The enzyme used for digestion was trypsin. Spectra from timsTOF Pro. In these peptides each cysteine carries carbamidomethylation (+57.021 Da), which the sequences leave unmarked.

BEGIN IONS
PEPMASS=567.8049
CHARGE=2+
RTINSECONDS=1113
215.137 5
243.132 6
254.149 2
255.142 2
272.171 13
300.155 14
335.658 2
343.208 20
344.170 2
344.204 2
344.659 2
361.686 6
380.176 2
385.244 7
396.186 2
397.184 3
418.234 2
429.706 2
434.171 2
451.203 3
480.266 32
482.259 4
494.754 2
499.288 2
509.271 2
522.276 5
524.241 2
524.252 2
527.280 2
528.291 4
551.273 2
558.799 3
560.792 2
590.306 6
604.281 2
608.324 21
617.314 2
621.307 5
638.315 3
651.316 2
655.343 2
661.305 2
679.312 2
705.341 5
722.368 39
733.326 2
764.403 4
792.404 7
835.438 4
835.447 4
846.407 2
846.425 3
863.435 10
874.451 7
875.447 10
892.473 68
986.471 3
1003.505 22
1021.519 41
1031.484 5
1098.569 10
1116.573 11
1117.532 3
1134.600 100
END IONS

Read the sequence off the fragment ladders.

The neutral mass is 1133.595 Da for the 2+ precursor at m/z 567.8049.

Start at 19.018 (water plus a proton) and follow the y series from the C-terminus:
y2 272.171: +253.153 = a mass that would fit P + R
y3 343.208: +71.037 = A
y4 480.266: +137.058 = H
y5 608.324: +128.058 = Q
y6 722.368: +114.044 = N
y7 835.447: +113.079 = L/I
y8 892.473: +57.026 = G
y9 1021.519: +129.046 = E
What remains between the final y ion and the whole peptide (MH+)? 113.08 = L/I

b ladder, starting at 1.007 for a proton, read from the N-terminus:
b2 243.132: +242.125 = a mass that would fit E + L/I, or K + N
b3 300.155: +57.023 = G
b5 527.280: +227.125 = a mass that would fit A + R, or L/I + N, or Q + V
b6 655.343: +128.063 = Q
b7 792.404: +137.061 = H
b8 863.435: +71.031 = A
Subtract the last b ion from the whole peptide (MH+, less water): 253.16 = a mass that would fit P + R

These singly charged ions give only part of the sequence: LEGLNQHA[gap 253.153]. L stands for leucine or isoleucine, which have the same mass.

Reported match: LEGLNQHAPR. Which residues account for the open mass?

Gap 253.153 -> PR (253.154)
Its calculated mass is 1133.594 Da, and the precursor gives 1133.595.

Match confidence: confident
Peaks accounted for:
ion	m/z
y2	272.171
y3	343.208
y4	480.266
y5	608.324
y6	722.368
y6++	361.686
y7	835.447
y7++	418.234
y8	892.473
y9	1021.519
b2	243.132
b3	300.155
b5	527.280
b6	655.343
b7	792.404
b8	863.435
y2-NH3	255.142
y6-NH3	705.341
y8-NH3	875.447
y9-H2O	1003.505
b5-H2O	509.271
b6-NH3	638.315
b8-NH3	846.407
a2	215.137
a5	499.288
a7	764.403
a8	835.438
precursor-H2O++	558.799
precursor	1134.600
int. NQHA	451.203